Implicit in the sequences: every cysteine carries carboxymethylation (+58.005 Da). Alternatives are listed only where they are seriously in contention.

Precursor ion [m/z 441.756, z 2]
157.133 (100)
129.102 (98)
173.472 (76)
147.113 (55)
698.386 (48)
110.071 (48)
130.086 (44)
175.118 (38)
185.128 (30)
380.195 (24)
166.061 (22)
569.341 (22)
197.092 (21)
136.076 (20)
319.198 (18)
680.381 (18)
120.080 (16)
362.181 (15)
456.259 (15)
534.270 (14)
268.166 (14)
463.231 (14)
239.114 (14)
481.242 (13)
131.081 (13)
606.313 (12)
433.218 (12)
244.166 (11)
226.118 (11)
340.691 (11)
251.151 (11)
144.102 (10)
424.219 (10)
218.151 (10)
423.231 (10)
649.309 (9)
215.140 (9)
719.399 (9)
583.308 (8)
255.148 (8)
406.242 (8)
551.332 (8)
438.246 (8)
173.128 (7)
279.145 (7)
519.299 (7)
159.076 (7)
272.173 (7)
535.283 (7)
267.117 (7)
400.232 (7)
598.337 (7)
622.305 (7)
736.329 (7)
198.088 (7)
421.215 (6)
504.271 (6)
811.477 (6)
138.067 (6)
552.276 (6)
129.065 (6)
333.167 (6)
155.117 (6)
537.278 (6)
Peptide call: ALEIHTAK
Confidence in the match: very strong
Modifications: none; Calculated mass: 881.4971 Da; Matched intensity: 53%; Bonds covered: 7 of 7; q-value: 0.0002; Neutral mass: 881.497 Da; Stretches of unproven order: none
Fragment annotation: a(2) at 157.13 | y(1)-H2O at 129.10 | y(1) at 147.11 | y(6) at 698.39 | immonium H at 110.07 | y(1)-NH3 at 130.09 | b(2) at 185.13 | internal-EIH at 380.20 | y(5) at 569.34 | y(3) at 319.20 | y(6)-H2O at 680.38 | internal-EIH-H2O at 362.18 | y(4) at 456.26 | internal-EIHT at 481.24 | y(6)-H2O++ at 340.69 | y(2) at 218.15 | y(7)++ at 406.24 | y(5)-H2O at 551.33 | y(4)-H2O at 438.25 | y(7) at 811.48

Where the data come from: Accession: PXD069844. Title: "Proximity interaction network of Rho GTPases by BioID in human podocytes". This one is from Homo sapiens. The sample: material: immortalized podocytes, streptavidin pulldown; treatment: BioID bait Rac1; genotype: nucleotide-free mutant. The sample was digested using trypsin. Mass spectrometer: Orbitrap Fusion.